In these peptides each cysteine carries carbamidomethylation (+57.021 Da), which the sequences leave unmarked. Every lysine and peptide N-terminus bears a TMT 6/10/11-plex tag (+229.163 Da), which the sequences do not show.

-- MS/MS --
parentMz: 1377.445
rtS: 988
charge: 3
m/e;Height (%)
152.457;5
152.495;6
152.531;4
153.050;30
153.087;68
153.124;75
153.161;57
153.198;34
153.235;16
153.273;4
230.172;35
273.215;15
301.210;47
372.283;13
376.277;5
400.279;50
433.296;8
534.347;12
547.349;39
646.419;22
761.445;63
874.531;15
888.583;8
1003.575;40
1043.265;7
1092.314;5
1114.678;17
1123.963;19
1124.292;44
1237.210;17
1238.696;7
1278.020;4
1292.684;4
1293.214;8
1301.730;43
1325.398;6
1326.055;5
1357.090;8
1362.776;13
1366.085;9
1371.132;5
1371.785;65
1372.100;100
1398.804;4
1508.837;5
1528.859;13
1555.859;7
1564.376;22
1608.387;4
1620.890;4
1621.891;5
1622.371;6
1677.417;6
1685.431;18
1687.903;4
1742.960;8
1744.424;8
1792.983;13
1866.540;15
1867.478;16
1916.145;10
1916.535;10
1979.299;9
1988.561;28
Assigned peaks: 376.28 y1 | 433.30 y2 | 534.35 y3 | 888.58 y6 | 1114.68 y8 | 1398.80 y10 | 1237.21 y19 2+ | 1301.73 y20 2+ | 1564.38 y25 2+ | 1685.43 y27 2+ | 1742.96 y28 2+ | 301.21 b1 | 400.28 b2 | 547.35 b3 | 646.42 b4 | 761.45 b5 | 874.53 b6 | 1003.58 b7 | 1528.86 b12 | 1508.84 b24 2+ | 1293.21 y20-NH3 2+ | 1555.86 y25-NH3 2+ | 273.22 a1 | 372.28 a2 | 230.17 whole tag
Best hit: AVFVDLEPTVIDEVRTGTYRQLFHPEQLITGK, probability 0.90
Modified residues: only the fixed ones
Molecular formula: C183[13C]8H303N45[15N]2O54
Share of listed intensity explained: 42%
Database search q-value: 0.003
Order not shown by the fragments: P8-D12, V14-L22, F23-H24, P25-E26, Q27-I29

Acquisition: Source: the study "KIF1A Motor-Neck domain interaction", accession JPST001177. Source species: Sus scrofa. The study examines the interaction between the motor domain and the neck domain of the kinesin KIF1A. Protein painting combined with TMT stable isotope labelling is used to quantify which regions are shielded from the paint at the domain interface. Proteolytic enzyme: trypsin. Fragmentation was carried out by HCD, with LTQ Orbitrap Velos as the instrument.